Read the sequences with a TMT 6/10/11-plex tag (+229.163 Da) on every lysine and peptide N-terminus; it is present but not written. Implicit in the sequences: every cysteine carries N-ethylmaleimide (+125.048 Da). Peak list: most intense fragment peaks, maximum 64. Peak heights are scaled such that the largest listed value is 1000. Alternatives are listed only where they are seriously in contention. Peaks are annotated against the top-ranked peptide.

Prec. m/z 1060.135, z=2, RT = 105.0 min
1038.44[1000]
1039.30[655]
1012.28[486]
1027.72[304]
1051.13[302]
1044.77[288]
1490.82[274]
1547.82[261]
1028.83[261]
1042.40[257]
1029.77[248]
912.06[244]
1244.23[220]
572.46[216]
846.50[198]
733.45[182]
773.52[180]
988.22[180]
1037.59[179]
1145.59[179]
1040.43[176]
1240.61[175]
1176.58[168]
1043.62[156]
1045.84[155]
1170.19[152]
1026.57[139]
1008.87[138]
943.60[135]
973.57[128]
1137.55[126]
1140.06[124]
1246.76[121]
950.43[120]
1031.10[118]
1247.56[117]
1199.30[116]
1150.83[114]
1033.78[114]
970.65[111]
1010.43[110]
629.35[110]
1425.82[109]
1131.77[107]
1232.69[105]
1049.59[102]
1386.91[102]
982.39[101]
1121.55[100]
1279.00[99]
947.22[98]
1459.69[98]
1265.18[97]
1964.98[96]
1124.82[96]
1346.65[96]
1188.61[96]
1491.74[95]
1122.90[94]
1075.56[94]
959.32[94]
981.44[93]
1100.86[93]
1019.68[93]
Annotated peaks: 773.52 [y5]; 943.60 [y7]; 1044.77 [y8]; 1145.59 [y9]; 1246.76 [y10]; 1490.82 [y12]; 1547.82 [y13]; 572.46 [b3]; 629.35 [b4]; 1075.56 [b8]; 1176.58 [b9]; 1346.65 [b11]; 1459.69 [b12]; 1026.57 [y8-H2O]; 1027.72 [y8-NH3]; 1051.13 [p-H2O^2]; 1045.84 [y8 isotope]; 1491.74 [y12 isotope]
Sequence: TLQGPFTTTGLLNLGK
Assignment confidence: very high
Mods: only the fixed ones | Monoisotopic mass: 2118.2454 Da | Bonds covered: 8 of 15 | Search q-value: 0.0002 | Source protein: 2-oxoadipate dehydrogenase complex component E1 (Dhtkd1, A2ATU0) | Protein positions: 96-111 | Neutral mass: 2118.255 Da | Order not fixed by the main ion series: T1-Q3, P5-F6, G10-L11, N13-K16

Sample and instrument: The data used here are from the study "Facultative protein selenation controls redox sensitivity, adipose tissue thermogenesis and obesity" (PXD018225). This sample is of Mus musculus origin. Cleavage enzyme: trypsin. The peptide ions were fragmented by CID; the mass spectrometer was LTQ Orbitrap Velos. Expect fragment mass errors of up to 0.5 m/z.